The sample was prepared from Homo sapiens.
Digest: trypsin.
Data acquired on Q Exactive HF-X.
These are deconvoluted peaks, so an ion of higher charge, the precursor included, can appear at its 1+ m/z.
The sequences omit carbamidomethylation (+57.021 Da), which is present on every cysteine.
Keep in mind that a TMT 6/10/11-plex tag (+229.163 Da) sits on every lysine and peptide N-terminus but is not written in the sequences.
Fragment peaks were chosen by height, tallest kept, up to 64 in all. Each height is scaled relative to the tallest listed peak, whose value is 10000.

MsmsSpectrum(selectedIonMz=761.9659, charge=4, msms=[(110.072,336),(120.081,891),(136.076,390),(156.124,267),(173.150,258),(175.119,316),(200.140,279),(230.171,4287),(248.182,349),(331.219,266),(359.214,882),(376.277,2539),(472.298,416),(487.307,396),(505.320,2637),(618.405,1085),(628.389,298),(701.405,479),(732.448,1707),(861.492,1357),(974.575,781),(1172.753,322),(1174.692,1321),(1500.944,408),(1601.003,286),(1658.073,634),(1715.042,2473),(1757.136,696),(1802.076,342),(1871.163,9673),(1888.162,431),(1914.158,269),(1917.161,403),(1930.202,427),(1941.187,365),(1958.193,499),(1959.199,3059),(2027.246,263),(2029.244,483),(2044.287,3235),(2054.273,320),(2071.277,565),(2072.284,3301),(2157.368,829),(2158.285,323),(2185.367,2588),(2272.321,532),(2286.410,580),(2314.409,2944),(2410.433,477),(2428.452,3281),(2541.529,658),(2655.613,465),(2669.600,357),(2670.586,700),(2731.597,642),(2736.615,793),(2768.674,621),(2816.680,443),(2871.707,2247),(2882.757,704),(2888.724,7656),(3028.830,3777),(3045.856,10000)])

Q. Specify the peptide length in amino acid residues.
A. Its length is 18 residues.

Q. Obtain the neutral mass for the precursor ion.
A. 3043.834 Da, where the mass equals 4 times (m/z − 1.00728).

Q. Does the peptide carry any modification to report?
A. None.

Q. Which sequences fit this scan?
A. ELTQIKQKVDSLLENLEK
Probability correct: 99%

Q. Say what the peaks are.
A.
- 230.171: whole tag
- 331.219: a1
- 359.214: b1
- 376.277: y1
- 472.298: b2
- 487.307: y2-H2O
- 505.320: y2
- 618.405: y3
- 701.405: b4
- 732.448: y4
- 861.492: y5
- 974.575: y6
- 1174.692: y8
- 1871.163: b10
- 1930.202: a11
- 1958.193: b11
- 2071.277: b12
- 2410.433: b15-NH3
- 2669.600: b17
- 2670.586: b17 iso1

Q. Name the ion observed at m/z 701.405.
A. The m/z 701.405 peak is b4, meaning the first 4 residues (ELTQ), charge 1+.

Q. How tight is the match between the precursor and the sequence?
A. Referenced to the computed m/z of 761.9649, the error is +1.3 ppm.

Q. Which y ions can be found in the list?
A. y1, y2, y3, y4, y5, y6 and y8.